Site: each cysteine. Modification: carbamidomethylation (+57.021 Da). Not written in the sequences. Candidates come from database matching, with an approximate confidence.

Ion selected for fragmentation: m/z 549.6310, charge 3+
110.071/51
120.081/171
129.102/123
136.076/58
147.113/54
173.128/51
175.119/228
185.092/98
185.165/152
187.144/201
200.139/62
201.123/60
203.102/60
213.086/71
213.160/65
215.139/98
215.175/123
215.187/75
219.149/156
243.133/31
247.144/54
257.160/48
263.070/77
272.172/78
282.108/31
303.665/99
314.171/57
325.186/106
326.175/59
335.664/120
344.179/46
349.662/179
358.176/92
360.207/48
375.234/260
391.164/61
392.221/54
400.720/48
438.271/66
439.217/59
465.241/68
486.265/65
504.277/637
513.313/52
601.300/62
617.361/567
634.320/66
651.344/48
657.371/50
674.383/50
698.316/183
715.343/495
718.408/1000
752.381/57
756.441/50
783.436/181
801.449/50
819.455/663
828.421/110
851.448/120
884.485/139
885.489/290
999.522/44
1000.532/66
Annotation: y1 +R (175.119) | y3 +TV (375.234) | y4 +E (504.277) | y5 +I (617.361) | y6 +T (718.408) | y7 +T (819.455) | b2 +M[+15.9949]D (263.070) | b3 +K (391.164) | b5 +PL (601.300) | b6 +N (715.343) | b6++ (358.176) | b7 +I (828.421) | b8++ +T (465.241) | y2-NH3 (257.160) | y4-H2O (486.265) | y7-H2O (801.449) | b6-CH4SO (651.344) | b6-NH3 (698.316) | b6-NH3++ (349.662) | TV-CO internal (173.128) | TT-H2O internal (185.092) | IT-CO internal (187.144) | TV internal (201.123) | TT internal (203.102) | IT internal (215.139) | IE internal (243.133) | PLN internal (325.186) | TIE internal (344.179) | PLNI internal (438.271)
Best hit: M[+15.9949]DKPLNITTIETVR
Probability correct: 0.99
Next best: none
Modified residues: oxidation on M1
Chemical formula: C70H123N19O24S
Theoretical neutral mass: 1645.8709 Da
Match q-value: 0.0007
Observed mass: 1645.871 Da

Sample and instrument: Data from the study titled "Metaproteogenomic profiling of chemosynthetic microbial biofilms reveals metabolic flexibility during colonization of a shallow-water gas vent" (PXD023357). Experimental condition: organism: microbial mat metagenome (Epsilon- and Gammaproteobacteria); material: filamentous microbial biofilm; setting: shallow-water marine gas vent, about 3 m depth; extract: total protein, Laemmli buffer and urea, in-gel trypsin digest; method: label-free nanoLC-MS/MS, C18, Q Exactive HF, data-dependent acquisition. For digestion, trypsin was used.